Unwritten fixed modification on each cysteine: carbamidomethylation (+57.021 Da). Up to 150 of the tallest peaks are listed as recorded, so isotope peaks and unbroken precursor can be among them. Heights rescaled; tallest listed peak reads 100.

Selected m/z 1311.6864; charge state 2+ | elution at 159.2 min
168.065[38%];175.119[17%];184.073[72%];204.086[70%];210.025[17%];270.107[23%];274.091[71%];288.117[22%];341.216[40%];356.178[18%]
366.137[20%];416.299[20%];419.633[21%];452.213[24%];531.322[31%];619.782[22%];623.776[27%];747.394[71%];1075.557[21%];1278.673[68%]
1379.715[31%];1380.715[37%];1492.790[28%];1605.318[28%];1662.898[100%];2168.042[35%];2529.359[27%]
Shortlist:
  DATMSILDIGLLTGFIVDTDDLKR, probability 90%
PTMs: none
Theoretical neutral mass: 2621.3622 Da
Neutral mass: 2621.358 Da
Stretches of unproven order: D1-T3, M4-I9, G10-L11, G14-D18, T19-D20, L22-K23
Ions assigned: y1 = 175.119 | y3 = 416.299 | y4 = 531.322 | y6 = 747.394 | y11 = 1278.673 | y12 = 1379.715 | y13 = 1492.790 | y15 = 1662.898 | b3 = 288.117 | b3-H2O = 270.107 | y12 isotope = 1380.715

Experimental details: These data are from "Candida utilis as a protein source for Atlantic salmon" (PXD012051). Derived from Salmo salar. Conditions of this sample: material: blood plasma. Digestion was done with trypsin. Instrument = Q Exactive.